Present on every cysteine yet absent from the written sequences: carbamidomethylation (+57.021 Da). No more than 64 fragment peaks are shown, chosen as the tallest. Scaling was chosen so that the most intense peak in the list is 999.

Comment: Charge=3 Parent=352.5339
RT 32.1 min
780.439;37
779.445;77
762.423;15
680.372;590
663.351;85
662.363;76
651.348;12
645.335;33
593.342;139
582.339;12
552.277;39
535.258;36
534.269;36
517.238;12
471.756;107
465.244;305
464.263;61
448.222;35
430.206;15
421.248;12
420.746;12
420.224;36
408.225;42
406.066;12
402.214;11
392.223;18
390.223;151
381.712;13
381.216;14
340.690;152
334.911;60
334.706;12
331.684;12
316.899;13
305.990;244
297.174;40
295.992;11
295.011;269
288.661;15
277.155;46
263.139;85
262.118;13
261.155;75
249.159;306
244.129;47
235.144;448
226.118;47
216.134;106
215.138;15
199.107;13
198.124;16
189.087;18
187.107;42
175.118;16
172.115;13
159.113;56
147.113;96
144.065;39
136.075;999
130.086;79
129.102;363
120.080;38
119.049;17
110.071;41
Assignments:
y1: 147.113
y2: 261.155
y3: 408.225
y4: 465.244
y5: 593.342
y5(2+): 297.174
y6: 680.372
y6(2+): 340.690
y7: 779.445
y7(2+): 390.223
y8(2+): 471.756
b2: 277.155
y1-18: 129.102
y1-17: 130.086
y2-17: 244.129
y4-17: 448.222
y5-17(2+): 288.661
y6-18: 662.363
y6-17: 663.351
y6-18(2+): 331.684
y7-18(2+): 381.216
y7-17(2+): 381.712
a2: 249.159
int(VS-28): 159.113
int(VS): 187.107
int(SK-18): 198.124
int(SK): 216.134
int(YV-28): 235.144
int(FN): 262.118
int(YV): 263.139
int(SKGF): 420.224
Imm-F: 120.080
Imm-Y: 136.075
Sequence: LYVSKGFNK (confidence 99%)
Matched intensity: 80%; Cleavages seen: 8 of 8; From protein: Glypican-4 (GPC4, O75487); Taxon: Homo sapiens; Measured neutral mass: 1054.580 Da; Order not shown by the fragments: none

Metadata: Material from Homo sapiens was analysed. The digest was prepared with trypsin. How were the ions fragmented? By HCD.